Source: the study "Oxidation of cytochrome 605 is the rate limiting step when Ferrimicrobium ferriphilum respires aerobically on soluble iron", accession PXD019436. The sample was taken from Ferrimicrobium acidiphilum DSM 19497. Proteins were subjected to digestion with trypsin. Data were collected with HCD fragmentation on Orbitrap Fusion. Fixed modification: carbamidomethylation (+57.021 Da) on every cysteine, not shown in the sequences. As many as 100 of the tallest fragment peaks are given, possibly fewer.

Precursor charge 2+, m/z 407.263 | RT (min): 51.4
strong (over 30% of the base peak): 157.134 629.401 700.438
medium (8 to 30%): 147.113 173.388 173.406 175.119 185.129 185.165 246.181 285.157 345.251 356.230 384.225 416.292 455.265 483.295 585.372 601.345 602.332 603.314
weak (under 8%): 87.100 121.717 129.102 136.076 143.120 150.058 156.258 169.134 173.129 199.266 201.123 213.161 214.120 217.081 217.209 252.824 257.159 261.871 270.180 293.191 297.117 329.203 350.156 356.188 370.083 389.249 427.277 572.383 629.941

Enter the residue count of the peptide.
The peptide is 9 residues long.

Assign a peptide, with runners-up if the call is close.
LAGGVAVVK
Match probability: 99%

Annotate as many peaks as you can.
{"129.102": "y1-H2O", "147.113": "y1", "157.134": "a2", "185.129": "b2", "214.120": "internal GGV", "246.181": "y2", "270.180": "internal VAV", "285.157": "internal AGGV", "345.251": "y3", "416.292": "y4", "572.383": "y6", "629.401": "y7", "700.438": "y8"}